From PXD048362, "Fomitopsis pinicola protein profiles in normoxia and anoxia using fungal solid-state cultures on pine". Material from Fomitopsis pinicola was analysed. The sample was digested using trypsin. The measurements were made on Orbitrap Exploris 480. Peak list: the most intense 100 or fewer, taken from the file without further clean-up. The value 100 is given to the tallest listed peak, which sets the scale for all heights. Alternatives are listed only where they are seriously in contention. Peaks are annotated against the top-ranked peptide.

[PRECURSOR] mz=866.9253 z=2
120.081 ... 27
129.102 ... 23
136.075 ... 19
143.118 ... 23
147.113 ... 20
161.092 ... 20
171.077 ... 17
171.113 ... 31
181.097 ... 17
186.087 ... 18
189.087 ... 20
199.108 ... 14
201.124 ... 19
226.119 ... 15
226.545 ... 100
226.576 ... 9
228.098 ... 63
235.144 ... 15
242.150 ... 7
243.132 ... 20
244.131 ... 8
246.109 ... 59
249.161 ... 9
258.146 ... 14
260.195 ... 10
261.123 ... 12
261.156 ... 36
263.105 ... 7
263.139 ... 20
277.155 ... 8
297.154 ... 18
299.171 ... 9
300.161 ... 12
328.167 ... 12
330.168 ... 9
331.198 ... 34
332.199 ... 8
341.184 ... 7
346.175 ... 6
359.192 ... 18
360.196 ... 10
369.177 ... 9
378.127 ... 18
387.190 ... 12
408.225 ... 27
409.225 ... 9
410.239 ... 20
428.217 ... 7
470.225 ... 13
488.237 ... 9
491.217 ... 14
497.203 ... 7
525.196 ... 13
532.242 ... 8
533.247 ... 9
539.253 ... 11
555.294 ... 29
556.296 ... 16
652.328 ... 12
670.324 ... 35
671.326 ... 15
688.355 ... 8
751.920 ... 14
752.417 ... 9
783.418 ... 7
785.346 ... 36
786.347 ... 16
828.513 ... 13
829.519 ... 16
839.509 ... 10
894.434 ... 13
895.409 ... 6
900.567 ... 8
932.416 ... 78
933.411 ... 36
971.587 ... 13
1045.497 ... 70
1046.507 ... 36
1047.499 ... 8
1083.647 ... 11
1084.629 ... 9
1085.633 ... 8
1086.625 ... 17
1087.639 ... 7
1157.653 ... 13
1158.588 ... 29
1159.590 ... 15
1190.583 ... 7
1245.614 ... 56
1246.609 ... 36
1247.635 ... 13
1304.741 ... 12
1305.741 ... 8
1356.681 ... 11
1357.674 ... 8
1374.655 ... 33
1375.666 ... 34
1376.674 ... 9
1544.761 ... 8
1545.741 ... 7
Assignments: 147.113 (y1); 261.156 (y2); 408.225 (y3); 555.294 (y4); 670.324 (y5); 785.346 (y6); 932.416 (y7); 1045.497 (y8); 1158.588 (y9); 1245.614 (y10); 1374.655 (y11); 1544.761 (y13); 189.087 (b2); 246.109 (b3); 359.192 (b4); 488.237 (b5); 688.355 (b7); 129.102 (y1-H2O); 244.131 (y2-NH3); 171.077 (b2-H2O); 228.098 (b3-H2O); 341.184 (b4-H2O); 470.225 (b5-H2O); 783.418 (b8-H2O); 161.092 (a2); 331.198 (a4); 143.118 (internal-GL-CO); 171.113 (internal-GL); 201.124 (internal-SL); 243.132 (internal-LE); 258.146 (internal-SGL); 263.105 (internal-FD); 330.168 (internal-LES); 378.127 (internal-FDD); 387.190 (internal-SGLE); 491.217 (internal-LFDD); 525.196 (internal-FDDF); 120.081 (immonium F); 332.199 (a4 M+1); 409.225 (y3 M+1); 556.296 (y4 M+1); 671.326 (y5 M+1); 786.347 (y6 M+1); 1046.507 (y8 M+1); 1159.590 (y9 M+1); 1246.609 (y10 M+1); 1375.666 (y11 M+1); 1376.674 (y11 M+2)
Match: TSGLESLLFDDFFNK (99%)
Molecular formula: C80H117N17O26
Mass error: +0.3 ppm
Explained intensity: 62%
Bond coverage: 13 of 14
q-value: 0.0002